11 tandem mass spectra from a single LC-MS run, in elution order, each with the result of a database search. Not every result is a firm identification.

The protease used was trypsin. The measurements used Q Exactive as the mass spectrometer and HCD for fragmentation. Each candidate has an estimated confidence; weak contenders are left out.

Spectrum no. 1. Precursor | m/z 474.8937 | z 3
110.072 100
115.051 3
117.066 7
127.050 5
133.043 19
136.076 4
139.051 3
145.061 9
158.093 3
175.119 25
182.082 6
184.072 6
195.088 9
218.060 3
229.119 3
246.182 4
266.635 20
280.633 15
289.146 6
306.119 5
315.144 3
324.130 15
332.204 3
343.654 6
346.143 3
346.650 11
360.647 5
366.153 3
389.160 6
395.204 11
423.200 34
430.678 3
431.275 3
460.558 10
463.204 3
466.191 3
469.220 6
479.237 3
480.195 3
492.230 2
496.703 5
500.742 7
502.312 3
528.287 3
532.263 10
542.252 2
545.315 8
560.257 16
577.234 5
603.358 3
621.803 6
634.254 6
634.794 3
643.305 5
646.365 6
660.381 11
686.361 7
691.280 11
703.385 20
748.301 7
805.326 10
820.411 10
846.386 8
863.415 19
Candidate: HGEVHC(cam)GTNVR(cit)R
Confidence: 0.90
Competing matches: n/a
Mass error: +0.7 ppm
Fragment matches:
* 110.072 = imm H
* 133.043 = imm C(cam)
* 158.093 = y1-NH3+
* 175.119 = y1+
* 195.088 = b2+
* 218.060 = internal C(cam)G
* 229.119 = internal EV
* 280.633 = b5++
* 306.119 = b3-H2O+
* 324.130 = b3+
* 332.204 = y2+
* 360.647 = b6++
* 389.160 = b7++
* 395.204 = a4+
* 423.200 = b4+
* 430.678 = b8-H2O++
* 431.275 = y3+
* 469.220 = prec-NH3+++
* 492.230 = y8-NH3++
* 496.703 = b9++
* 500.742 = y8++
* 528.287 = y4-NH3+
* 532.263 = a5+
* 542.252 = b5-H2O+
* 545.315 = y4+
* 560.257 = b5+
* 634.794 = y11-NH3++
* 643.305 = y11++
* 646.365 = y5+
* 686.361 = y6-NH3+
* 703.385 = y6+
* 846.386 = y7-NH3+
* 863.415 = y7+

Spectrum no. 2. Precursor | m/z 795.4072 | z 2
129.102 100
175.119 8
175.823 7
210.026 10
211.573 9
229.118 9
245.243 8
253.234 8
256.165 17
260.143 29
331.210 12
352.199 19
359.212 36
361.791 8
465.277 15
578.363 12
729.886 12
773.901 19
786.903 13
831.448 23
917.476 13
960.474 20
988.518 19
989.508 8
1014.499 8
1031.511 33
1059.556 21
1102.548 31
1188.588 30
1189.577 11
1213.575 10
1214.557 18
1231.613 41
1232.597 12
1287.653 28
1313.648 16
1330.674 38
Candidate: MKVEAAEQNTR(cit)GVR
Confidence: 0.99
Competing matches: n/a
Mass error: +0.4 ppm
Fragment matches:
* 175.119 = y1+
* 229.118 = internal VE
* 260.143 = b2+
* 331.210 = y3+
* 359.212 = b3+
* 729.886 = y13++
* 786.903 = prec-NH3++
* 831.448 = y7+
* 960.474 = y8+
* 1014.499 = y9-NH3+
* 1031.511 = y9+
* 1102.548 = y10+
* 1231.613 = y11+
* 1313.648 = y12-NH3+
* 1330.674 = y12+

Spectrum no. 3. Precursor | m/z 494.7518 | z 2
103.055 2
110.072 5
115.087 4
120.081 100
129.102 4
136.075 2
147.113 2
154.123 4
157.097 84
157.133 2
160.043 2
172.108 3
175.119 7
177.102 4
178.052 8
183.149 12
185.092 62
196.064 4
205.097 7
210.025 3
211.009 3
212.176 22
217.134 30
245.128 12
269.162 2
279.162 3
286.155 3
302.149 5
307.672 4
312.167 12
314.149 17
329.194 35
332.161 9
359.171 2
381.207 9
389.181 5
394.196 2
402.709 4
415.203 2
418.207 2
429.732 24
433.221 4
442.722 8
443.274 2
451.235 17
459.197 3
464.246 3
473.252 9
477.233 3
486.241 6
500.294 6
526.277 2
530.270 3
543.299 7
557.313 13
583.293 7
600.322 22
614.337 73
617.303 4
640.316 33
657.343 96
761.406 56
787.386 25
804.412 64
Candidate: SPFGGGR(cit)PGR
Confidence: 0.90
Competing matches: n/a
Mass error: +0.4 ppm
Fragment matches:
* 120.081 = imm F
* 157.097 = a2+
* 175.119 = y1+
* 177.102 = internal FG-CO
* 185.092 = b2+
* 205.097 = internal FG
* 217.134 = internal PF-CO
* 245.128 = internal PF
* 302.149 = internal PFG
* 312.167 = y3-NH3+
* 314.149 = b3-H2O+
* 329.194 = y3+
* 332.161 = b3+
* 359.171 = internal PFGG
* 389.181 = b4+
* 394.196 = y8-NH3++
* 402.709 = y8++
* 442.722 = y9-NH3++
* 451.235 = y9++
* 486.241 = prec-NH3++
* 526.277 = y5-NH3+
* 543.299 = y5+
* 583.293 = y6-NH3+
* 600.322 = y6+
* 640.316 = y7-NH3+
* 657.343 = y7+
* 787.386 = y8-NH3+
* 804.412 = y8+

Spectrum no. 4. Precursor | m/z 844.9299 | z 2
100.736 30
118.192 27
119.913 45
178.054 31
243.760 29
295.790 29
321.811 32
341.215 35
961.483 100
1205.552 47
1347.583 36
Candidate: GAVLAADEPAGAAPQHGR picked at isotope +1
Confidence: 0.60
Competing matches: other, 0.40
Fragment matches:
* 341.215 = b4+
* 961.483 = y10+
* 1205.552 = y12+

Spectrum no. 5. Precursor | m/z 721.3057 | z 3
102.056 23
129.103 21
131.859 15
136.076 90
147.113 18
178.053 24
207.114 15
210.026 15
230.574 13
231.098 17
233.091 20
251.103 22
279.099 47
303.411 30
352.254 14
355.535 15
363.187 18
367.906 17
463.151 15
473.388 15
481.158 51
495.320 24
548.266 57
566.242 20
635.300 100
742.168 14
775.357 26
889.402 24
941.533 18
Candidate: YDSDITEESDTN(deam)RSGQSEK
Confidence: 0.40
Competing matches: YDSDITEESDTNRSGQ(deam)SEK, 0.20; other, 0.40
Fragment matches (first sequence):
* 102.056 = imm E
* 129.103 = y1-H2O+
* 136.076 = imm Y
* 147.113 = y1+
* 231.098 = internal TE
* 251.103 = a2+
* 279.099 = b2+
* 363.187 = y3+
* 463.151 = b4-H2O+
* 481.158 = b4+
* 548.266 = y5+
* 635.300 = y6+
* 889.402 = y8-NH3+

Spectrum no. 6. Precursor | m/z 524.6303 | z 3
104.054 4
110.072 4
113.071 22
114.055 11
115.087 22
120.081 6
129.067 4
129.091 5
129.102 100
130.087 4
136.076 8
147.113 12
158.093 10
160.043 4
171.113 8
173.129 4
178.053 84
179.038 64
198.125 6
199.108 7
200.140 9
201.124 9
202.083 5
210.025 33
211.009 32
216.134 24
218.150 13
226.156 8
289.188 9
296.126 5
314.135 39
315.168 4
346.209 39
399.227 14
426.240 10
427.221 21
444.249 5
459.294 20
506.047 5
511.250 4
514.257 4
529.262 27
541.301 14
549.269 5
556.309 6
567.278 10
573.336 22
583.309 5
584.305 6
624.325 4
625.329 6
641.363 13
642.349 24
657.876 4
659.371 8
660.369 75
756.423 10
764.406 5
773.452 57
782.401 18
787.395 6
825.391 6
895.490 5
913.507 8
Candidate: SKPTDIRLSNIGAAK picked at isotope +1
Confidence: 0.60
Competing matches: SKPTDIRLSN(deam)IGAAK, 0.25
Either deamidation, or the instrument picked a heavier isotope.
Fragment matches (first sequence):
* 129.102 = y1-H2O+
* 130.087 = y1-NH3+
* 147.113 = y1+
* 198.125 = b2-H2O+
* 199.108 = b2-NH3+
* 200.140 = y2-H2O+
* 201.124 = y2-NH3+
* 216.134 = b2+
* 218.150 = y2+
* 289.188 = y3+
* 296.126 = internal PTD-H2O
* 314.135 = internal PTD
* 315.168 = internal LSN
* 346.209 = y4+
* 427.221 = internal PTDI
* 459.294 = y5+
* 511.250 = b5-H2O+
* 529.262 = b5+
* 556.309 = y6-NH3+
* 573.336 = y6+
* 642.349 = b6+
* 660.369 = y7+
* 756.423 = y8-NH3+
* 773.452 = y8+

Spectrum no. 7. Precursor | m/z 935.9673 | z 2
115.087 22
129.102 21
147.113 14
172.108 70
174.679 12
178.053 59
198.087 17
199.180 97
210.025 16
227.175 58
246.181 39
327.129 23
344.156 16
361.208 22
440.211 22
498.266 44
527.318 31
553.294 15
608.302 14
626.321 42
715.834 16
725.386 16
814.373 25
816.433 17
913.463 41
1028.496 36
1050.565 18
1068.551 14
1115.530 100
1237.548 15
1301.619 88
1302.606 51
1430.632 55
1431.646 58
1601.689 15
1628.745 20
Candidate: LIGREWSDSTVQHDVK picked at isotope +1
Confidence: 0.90
Competing matches: n/a
Fragment matches:
* 129.102 = y1-H2O+
* 147.113 = y1+
* 199.180 = a2+
* 227.175 = b2+
* 246.181 = y2+
* 361.208 = y3+
* 498.266 = y4+
* 626.321 = y5+
* 715.834 = y12++
* 725.386 = y6+
* 913.463 = y8+
* 1028.496 = y9+
* 1115.530 = y10+
* 1301.619 = y11+
* 1430.632 = y12+
* 1431.646 = y12+ isotope

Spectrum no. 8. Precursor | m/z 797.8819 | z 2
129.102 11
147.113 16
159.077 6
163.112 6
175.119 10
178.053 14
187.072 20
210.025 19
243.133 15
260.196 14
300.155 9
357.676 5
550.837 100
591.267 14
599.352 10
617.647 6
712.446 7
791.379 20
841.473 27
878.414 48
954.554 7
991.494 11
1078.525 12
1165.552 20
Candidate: GELESSISSIC(cam)GQAR picked at isotope +1
Confidence: 0.99
Competing matches: n/a
Fragment matches:
* 159.077 = a2+
* 175.119 = y1+
* 187.072 = b2+
* 300.155 = b3+
* 591.267 = y5+
* 791.379 = y7+
* 878.414 = y8+
* 991.494 = y9+
* 1078.525 = y10+
* 1165.552 = y11+

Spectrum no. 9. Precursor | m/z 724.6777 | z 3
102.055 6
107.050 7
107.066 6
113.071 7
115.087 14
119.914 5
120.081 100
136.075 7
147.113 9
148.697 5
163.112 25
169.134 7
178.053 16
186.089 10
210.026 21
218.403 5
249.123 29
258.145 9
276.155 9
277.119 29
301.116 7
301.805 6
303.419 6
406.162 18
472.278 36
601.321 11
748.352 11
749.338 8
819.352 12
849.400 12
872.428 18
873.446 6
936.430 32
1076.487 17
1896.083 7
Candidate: FEELN(deam)ADLFRSTM(ox)EPVEK
Confidence: 0.70
Competing matches: FEELNADLFRSTM(ox)EPVEK picked at isotope +1, 0.20
Either deamidation, or the instrument picked a heavier isotope.
Fragment matches (first sequence):
* 102.055 = imm E
* 120.081 = imm F
* 147.113 = y1+
* 249.123 = a2+
* 258.145 = y2-H2O+
* 276.155 = y2+
* 277.119 = b2+
* 406.162 = b3+
* 472.278 = y4+
* 601.321 = y5+
* 748.352 = y6+
* 849.400 = y7+
* 936.430 = y8+

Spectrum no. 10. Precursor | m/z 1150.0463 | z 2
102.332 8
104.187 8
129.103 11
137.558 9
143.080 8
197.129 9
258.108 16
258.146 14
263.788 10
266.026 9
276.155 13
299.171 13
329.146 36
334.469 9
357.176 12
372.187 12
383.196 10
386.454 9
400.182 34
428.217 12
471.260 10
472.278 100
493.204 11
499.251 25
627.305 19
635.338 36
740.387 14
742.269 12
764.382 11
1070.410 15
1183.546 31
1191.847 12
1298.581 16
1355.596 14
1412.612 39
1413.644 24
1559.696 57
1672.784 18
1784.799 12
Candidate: AAADAVQIFGGN(deam)GFNTEYPVEK
Confidence: 0.95
Competing matches: n/a
Mass error: -1.0 ppm
Fragment matches:
* 129.103 = y1-H2O+
* 143.080 = b2+
* 197.129 = internal PV
* 258.108 = internal AAD
* 258.146 = y2-H2O+
* 276.155 = y2+
* 299.171 = internal AVQ
* 329.146 = b4+
* 357.176 = internal ADAV
* 372.187 = a5+
* 400.182 = b5+
* 472.278 = y4+
* 499.251 = b6+
* 627.305 = b7+
* 635.338 = y5+
* 740.387 = b8+
* 764.382 = y6+
* 1183.546 = y10+
* 1298.581 = y11+
* 1355.596 = y12+
* 1412.612 = y13+
* 1559.696 = y14+
* 1672.784 = y15+

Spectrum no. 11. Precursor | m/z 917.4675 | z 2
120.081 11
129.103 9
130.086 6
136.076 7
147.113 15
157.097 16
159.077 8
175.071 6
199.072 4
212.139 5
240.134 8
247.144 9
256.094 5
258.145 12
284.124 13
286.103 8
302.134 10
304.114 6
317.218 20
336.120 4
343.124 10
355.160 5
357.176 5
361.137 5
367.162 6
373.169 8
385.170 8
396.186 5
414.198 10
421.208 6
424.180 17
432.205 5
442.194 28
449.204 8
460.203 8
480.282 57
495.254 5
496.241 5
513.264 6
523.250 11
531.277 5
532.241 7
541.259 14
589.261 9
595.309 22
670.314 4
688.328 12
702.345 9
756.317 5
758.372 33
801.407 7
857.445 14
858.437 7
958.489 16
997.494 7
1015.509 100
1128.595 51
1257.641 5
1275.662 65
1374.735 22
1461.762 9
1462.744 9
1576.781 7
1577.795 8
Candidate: VGTN(deam)SVFLGTVYDYGIK
Confidence: 0.99
Competing matches: n/a
Mass error: +0.4 ppm
Fragment matches:
* 120.081 = imm F
* 129.103 = a2+
* 130.086 = y1-NH3+
* 136.076 = imm Y
* 147.113 = y1+
* 157.097 = b2+
* 159.077 = internal GT
* 240.134 = b3-H2O+
* 247.144 = internal VF
* 258.145 = b3+
* 284.124 = internal N(deam)SV-H2O
* 286.103 = internal TN(deam)S-H2O
* 302.134 = internal N(deam)SV
* 304.114 = internal TN(deam)S
* 317.218 = y3+
* 336.120 = internal DYG
* 355.160 = b4-H2O+
* 361.137 = internal GTN(deam)S
* 373.169 = b4+
* 421.208 = internal GTVY
* 432.205 = a5+
* 442.194 = b5-H2O+
* 449.204 = internal N(deam)SVF
* 460.203 = b5+
* 480.282 = y4+
* 541.259 = b6-H2O+
* 595.309 = y5+
* 688.328 = b7-H2O+
* 758.372 = y6+
* 801.407 = b8-H2O+
* 857.445 = y7+
* 858.437 = b9-H2O+
* 958.489 = y8+
* 997.494 = y9-H2O+
* 1015.509 = y9+
* 1128.595 = y10+
* 1257.641 = y11-H2O+
* 1275.662 = y11+
* 1374.735 = y12+
* 1461.762 = y13+
* 1576.781 = y14+
* 1577.795 = y14+ isotope